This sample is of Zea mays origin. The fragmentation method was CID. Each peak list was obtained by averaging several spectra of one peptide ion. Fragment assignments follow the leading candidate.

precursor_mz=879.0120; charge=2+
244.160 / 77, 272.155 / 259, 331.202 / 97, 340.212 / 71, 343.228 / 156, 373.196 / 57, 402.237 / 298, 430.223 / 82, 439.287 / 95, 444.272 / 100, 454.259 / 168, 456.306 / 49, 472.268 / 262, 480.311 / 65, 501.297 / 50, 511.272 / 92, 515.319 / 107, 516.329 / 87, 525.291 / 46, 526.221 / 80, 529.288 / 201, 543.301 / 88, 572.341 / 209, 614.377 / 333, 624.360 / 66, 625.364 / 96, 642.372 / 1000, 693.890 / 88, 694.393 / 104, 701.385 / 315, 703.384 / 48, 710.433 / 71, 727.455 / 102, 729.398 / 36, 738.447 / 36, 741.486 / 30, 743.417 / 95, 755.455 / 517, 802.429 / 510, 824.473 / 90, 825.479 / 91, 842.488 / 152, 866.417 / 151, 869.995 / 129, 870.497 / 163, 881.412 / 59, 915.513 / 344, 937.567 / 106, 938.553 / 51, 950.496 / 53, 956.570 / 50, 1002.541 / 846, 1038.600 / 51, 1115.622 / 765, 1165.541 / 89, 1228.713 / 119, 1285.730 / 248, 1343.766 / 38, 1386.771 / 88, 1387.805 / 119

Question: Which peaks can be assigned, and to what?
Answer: b7 642.372, y10 1002.541, y11 1115.622, b8 755.455, y8 802.429, y9 915.513, a7 614.377, y7 701.385, y4 402.237, b5 472.268, b3 272.155, y13 1285.730, y6 572.341, b6 529.288, b5-H2O 454.259, parent-NH3^2 870.497, b9 842.488, parent-H2O^2 869.995, y12 1228.713, y5 515.319, b10-H2O 937.567, y14^2 13C 694.393, a8 727.455, a5 444.272, y3 331.202, y15^2 743.417, b6-H2O 511.272, b9-H2O 13C 825.479, b9-H2O 824.473, y14 1386.771, y14^2 693.890, a3 244.160, b7-H2O 624.360, b11-H2O 1038.600, a6 501.297

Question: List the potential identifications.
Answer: TGLVTGIISLTEGIAVGR 99%

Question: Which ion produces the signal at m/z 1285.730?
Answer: m/z 1285.730 = y13; the last 13 residues (GIISLTEGIAVGR), charge 1+.